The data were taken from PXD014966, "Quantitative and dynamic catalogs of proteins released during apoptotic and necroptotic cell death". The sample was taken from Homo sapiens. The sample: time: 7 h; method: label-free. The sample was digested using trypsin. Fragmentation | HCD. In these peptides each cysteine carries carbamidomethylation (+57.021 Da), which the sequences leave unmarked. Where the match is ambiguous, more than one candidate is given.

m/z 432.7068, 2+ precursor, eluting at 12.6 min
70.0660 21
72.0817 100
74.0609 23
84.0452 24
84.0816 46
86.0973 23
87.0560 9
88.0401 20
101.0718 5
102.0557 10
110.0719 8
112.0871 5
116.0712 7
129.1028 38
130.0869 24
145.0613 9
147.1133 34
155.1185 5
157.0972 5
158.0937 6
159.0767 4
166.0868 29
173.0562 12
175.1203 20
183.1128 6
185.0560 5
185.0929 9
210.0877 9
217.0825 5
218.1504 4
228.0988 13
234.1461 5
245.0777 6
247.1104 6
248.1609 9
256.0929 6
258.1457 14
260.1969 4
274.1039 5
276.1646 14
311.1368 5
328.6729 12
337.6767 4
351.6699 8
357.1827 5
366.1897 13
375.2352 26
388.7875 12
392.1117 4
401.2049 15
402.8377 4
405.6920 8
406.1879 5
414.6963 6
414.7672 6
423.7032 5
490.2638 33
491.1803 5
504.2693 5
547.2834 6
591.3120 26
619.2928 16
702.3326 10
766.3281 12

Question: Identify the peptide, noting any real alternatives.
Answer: DGTTDVTR
Estimated probability: 0.99

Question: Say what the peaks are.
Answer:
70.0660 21 unknown
72.0817 100 immonium V
74.0609 23 immonium T
84.0452 24 unknown
84.0816 46 unknown
86.0973 23 unknown
87.0560 9 unknown
88.0401 20 a1
101.0718 5 unknown
102.0557 10 unknown
110.0719 8 unknown
112.0871 5 immonium R-NH3
116.0712 7 unknown
129.1028 38 unknown
130.0869 24 unknown
145.0613 9 a2
147.1133 34 unknown
155.1185 5 unknown
157.0972 5 unknown
158.0937 6 y1-NH3
159.0767 4 unknown
166.0868 29 unknown
173.0562 12 b2
175.1203 20 y1
183.1128 6 unknown
185.0560 5 unknown
185.0929 9 unknown
210.0877 9 unknown
217.0825 5 unknown
218.1504 4 unknown
228.0988 13 unknown
234.1461 5 unknown
245.0777 6 unknown
247.1104 6 unknown
248.1609 9 unknown
256.0929 6 b3-H2O
258.1457 14 unknown
260.1969 4 unknown
274.1039 5 b3
276.1646 14 y2
311.1368 5 unknown
328.6729 12 unknown
337.6767 4 y6-H2O^2
351.6699 8 unknown
357.1827 5 unknown
366.1897 13 y7-H2O^2
375.2352 26 y3
388.7875 12 unknown
392.1117 4 unknown
401.2049 15 unknown
402.8377 4 unknown
405.6920 8 unknown
406.1879 5 unknown
414.6963 6 unknown
414.7672 6 unknown
423.7032 5 parent-H2O^2
490.2638 33 y4
491.1803 5 unknown
504.2693 5 unknown
547.2834 6 unknown
591.3120 26 y5
619.2928 16 unknown
702.3326 10 unknown
766.3281 12 unknown
Further peaks fit a co-eluting peptide: VM[Oxidation]DEVEK [z=2] - y1 147.1133, b2 247.1104, b4 491.1803, y4 504.2693, y5 619.2928, y6 766.3281